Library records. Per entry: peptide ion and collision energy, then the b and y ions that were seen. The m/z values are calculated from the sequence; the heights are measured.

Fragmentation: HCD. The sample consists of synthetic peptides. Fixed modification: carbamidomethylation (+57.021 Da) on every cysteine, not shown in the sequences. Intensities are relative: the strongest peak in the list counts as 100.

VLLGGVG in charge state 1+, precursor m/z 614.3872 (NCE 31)
BEGIN PEAKS
213.160 Th / 100 (b2)
440.287 Th / 38 (b5)
402.235 Th / 31 (y5)
289.151 Th / 17 (y4)
539.355 Th / 13 (b6)
175.108 Th / 12 (y2)
326.244 Th / 12 (b3)
232.129 Th / 10 (y3)
383.265 Th / 8 (b4)
515.319 Th / 5 (y6)
END PEAKS

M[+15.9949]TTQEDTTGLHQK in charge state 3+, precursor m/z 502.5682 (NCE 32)
BEGIN PEAKS
582.336 Th / 100 (y5)
683.383 Th / 68 (y6)
412.230 Th / 64 (y3)
629.307 Th / 39 (y11^2)
249.090 Th / 37 (b2)
1028.501 Th / 34 (y9)
899.458 Th / 29 (y8)
784.431 Th / 28 (y7)
392.719 Th / 27 (y7^2)
342.195 Th / 26 (y6^2)
275.171 Th / 24 (y2)
578.783 Th / 21 (y10^2)
514.754 Th / 19 (y9^2)
147.113 Th / 18 (y1)
450.233 Th / 18 (y8^2)
525.314 Th / 14 (y4)
291.672 Th / 13 (y5^2)
722.266 Th / 11 (b6)
607.239 Th / 9 (b5)
206.619 Th / 8 (y3^2)
350.138 Th / 8 (b3)
478.197 Th / 8 (b4)
679.831 Th / 7 (y12^2)
263.161 Th / 3 (y4^2)
END PEAKS

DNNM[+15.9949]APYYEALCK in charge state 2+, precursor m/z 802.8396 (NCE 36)
BEGIN PEAKS
1043.487 Th / 100 (y8)
307.143 Th / 92 (y2)
230.077 Th / 63 (b2)
491.265 Th / 50 (y4)
344.120 Th / 47 (b3)
420.228 Th / 33 (y3)
783.371 Th / 33 (y6)
491.155 Th / 32 (b4)
620.307 Th / 32 (y5)
1114.524 Th / 23 (y9)
946.434 Th / 17 (y7)
147.113 Th / 15 (y1)
522.247 Th / 8 (y8^2)
562.193 Th / 4 (b5)
1261.559 Th / 2 (y10)
END PEAKS

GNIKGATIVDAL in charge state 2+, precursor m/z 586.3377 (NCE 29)
BEGIN PEAKS
755.441 Th / 100 (b8)
969.536 Th / 58 (b10)
203.139 Th / 50 (y2)
642.357 Th / 44 (b7)
132.102 Th / 39 (y1)
485.272 Th / 33 (b10^2)
854.509 Th / 25 (b9)
427.758 Th / 19 (b9^2)
1040.573 Th / 17 (b11)
172.072 Th / 16 (b2)
318.166 Th / 16 (y3)
541.309 Th / 16 (b6)
285.156 Th / 13 (b3)
378.224 Th / 8 (b8^2)
417.234 Th / 6 (y4)
520.790 Th / 6 (b11^2)
413.251 Th / 3 (b4)
470.272 Th / 3 (b5)
END PEAKS

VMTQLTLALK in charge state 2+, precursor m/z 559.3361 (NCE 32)
BEGIN PEAKS
887.556 Th / 100 (y8)
658.450 Th / 53 (y6)
231.116 Th / 38 (b2)
545.366 Th / 30 (y5)
786.508 Th / 24 (y7)
147.113 Th / 16 (y1)
1018.597 Th / 16 (y9)
331.234 Th / 15 (y3)
260.197 Th / 12 (y2)
444.318 Th / 10 (y4)
332.164 Th / 5 (b3)
393.758 Th / 2 (y7^2)
509.802 Th / 2 (y9^2)
END PEAKS

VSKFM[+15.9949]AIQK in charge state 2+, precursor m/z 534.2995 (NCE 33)
BEGIN PEAKS
753.396 Th / 100 (y6)
484.765 Th / 95 (y8^2)
441.249 Th / 57 (y7^2)
147.113 Th / 55 (y1)
275.171 Th / 34 (y2)
881.491 Th / 33 (y7)
606.328 Th / 31 (y5)
968.523 Th / 30 (y8)
459.293 Th / 23 (y4)
187.108 Th / 21 (b2)
680.344 Th / 19 (b6)
388.255 Th / 13 (y3)
462.271 Th / 11 (b4)
793.428 Th / 10 (b7)
315.203 Th / 6 (b3)
921.486 Th / 5 (b8)
609.307 Th / 4 (b5)
377.202 Th / 3 (y6^2)
END PEAKS

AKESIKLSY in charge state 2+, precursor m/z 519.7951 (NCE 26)
BEGIN PEAKS
269.113 Th / 100 (y2)
182.081 Th / 58 (y1)
770.477 Th / 58 (b7)
429.258 Th / 49 (b8^2)
839.451 Th / 44 (y7)
657.393 Th / 31 (b6)
529.298 Th / 27 (b5)
510.292 Th / 24 (y4)
200.139 Th / 20 (b2)
710.408 Th / 20 (y6)
385.742 Th / 15 (b7^2)
857.509 Th / 15 (b8)
329.182 Th / 14 (b3)
382.197 Th / 12 (y3)
623.376 Th / 7 (y5)
416.214 Th / 2 (b4)
END PEAKS

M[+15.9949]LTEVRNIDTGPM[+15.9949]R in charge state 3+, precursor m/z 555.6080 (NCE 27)
BEGIN PEAKS
702.849 Th / 100 (y12^2)
261.127 Th / 22 (b2)
652.325 Th / 20 (y11^2)
587.803 Th / 16 (y10^2)
759.391 Th / 15 (y13^2)
577.276 Th / 14 (y5)
692.303 Th / 11 (y6)
538.269 Th / 7 (y9^2)
476.229 Th / 6 (y4)
362.174 Th / 3 (b3)
419.207 Th / 3 (y3)
430.718 Th / 3 (b7^2)
289.142 Th / 2 (y5^2)
544.774 Th / 2 (b9^2)
487.260 Th / 1 (b8^2)
END PEAKS

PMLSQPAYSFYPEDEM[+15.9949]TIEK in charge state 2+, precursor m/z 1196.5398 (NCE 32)
BEGIN PEAKS
229.101 Th / 100 (b2)
1107.487 Th / 93 (y9)
342.185 Th / 64 (b3)
557.275 Th / 52 (b5)
429.217 Th / 33 (b4)
1270.551 Th / 26 (y10)
766.365 Th / 21 (y6)
918.406 Th / 20 (y15^2)
1504.651 Th / 16 (y12)
276.155 Th / 9 (y2)
725.365 Th / 7 (b7)
888.428 Th / 7 (b8)
389.239 Th / 6 (y3)
637.323 Th / 6 (y5)
881.392 Th / 6 (y7)
1835.804 Th / 6 (y15)
147.113 Th / 4 (y1)
END PEAKS

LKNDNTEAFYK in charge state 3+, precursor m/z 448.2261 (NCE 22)
BEGIN PEAKS
528.282 Th / 100 (y4)
657.324 Th / 46 (y5)
615.293 Th / 35 (y10^2)
457.245 Th / 24 (y3)
310.176 Th / 18 (y2)
585.299 Th / 14 (b5)
758.372 Th / 12 (y6)
147.113 Th / 11 (y1)
343.677 Th / 11 (b6^2)
379.690 Th / 11 (y6^2)
408.198 Th / 11 (b7^2)
686.347 Th / 11 (b6)
293.153 Th / 6 (b5^2)
242.186 Th / 5 (b2)
264.644 Th / 5 (y4^2)
471.256 Th / 5 (b4)
229.126 Th / 3 (y3^2)
815.389 Th / 3 (b7)
443.717 Th / 2 (b8^2)
551.246 Th / 2 (y9^2)
886.427 Th / 2 (b8)
329.166 Th / 1 (y5^2)
436.711 Th / 1 (y7^2)
1033.495 Th / 1 (b9)
END PEAKS